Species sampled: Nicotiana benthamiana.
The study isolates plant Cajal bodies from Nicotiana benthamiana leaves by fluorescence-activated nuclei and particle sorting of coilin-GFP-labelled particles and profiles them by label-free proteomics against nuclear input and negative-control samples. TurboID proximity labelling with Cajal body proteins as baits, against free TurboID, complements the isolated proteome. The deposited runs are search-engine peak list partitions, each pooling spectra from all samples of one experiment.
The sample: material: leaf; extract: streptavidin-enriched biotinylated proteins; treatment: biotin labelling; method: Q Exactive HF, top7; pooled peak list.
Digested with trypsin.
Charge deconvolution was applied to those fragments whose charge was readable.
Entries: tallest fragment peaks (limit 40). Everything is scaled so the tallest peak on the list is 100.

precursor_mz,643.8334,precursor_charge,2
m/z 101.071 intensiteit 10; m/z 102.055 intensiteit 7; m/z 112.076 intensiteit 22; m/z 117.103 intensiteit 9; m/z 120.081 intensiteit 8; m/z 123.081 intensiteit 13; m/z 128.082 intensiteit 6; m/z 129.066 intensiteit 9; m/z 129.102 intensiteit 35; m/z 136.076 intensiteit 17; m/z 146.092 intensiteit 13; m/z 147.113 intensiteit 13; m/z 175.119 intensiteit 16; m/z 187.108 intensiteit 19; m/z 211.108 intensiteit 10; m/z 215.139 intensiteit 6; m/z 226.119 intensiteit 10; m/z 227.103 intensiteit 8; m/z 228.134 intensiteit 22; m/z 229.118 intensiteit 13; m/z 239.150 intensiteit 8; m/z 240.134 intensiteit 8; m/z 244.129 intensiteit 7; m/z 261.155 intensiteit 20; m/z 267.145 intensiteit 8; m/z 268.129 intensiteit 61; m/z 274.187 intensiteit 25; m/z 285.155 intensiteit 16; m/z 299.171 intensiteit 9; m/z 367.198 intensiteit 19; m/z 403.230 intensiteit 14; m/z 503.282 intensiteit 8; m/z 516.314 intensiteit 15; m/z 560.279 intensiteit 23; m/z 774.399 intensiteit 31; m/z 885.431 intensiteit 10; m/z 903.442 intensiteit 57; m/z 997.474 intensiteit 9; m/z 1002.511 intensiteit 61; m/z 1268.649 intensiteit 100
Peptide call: QK[Formyl]VEEEIEVR
Assignment confidence: 0.90
Other contenders: none found
Formula: C54H91N15O21 | Mass error: +0.7 ppm | Explained intensity: 48% | Bonds covered: 7 of 9 | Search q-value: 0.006 | Stretches of unproven order: Q1-K2
Peak identities:
- y(1) +R, 175.119
- y(2) +V, 274.187
- y(3) +E, 403.230
- y(4) +I, 516.314
- y(6) +EE, 774.399
- y(7) +E, 903.442
- y(8) +V, 1002.511
- b(2) +QK[Formyl], 285.155
- y(7)-H2O, 885.431
- b(2)-H2O, 267.145
- b(2)-NH3, 268.129
- b(3)-NH3, 367.198
- a(1), 101.071
- internal VE-H2O, 211.108
- internal VE, 229.118
- E immonium, 102.055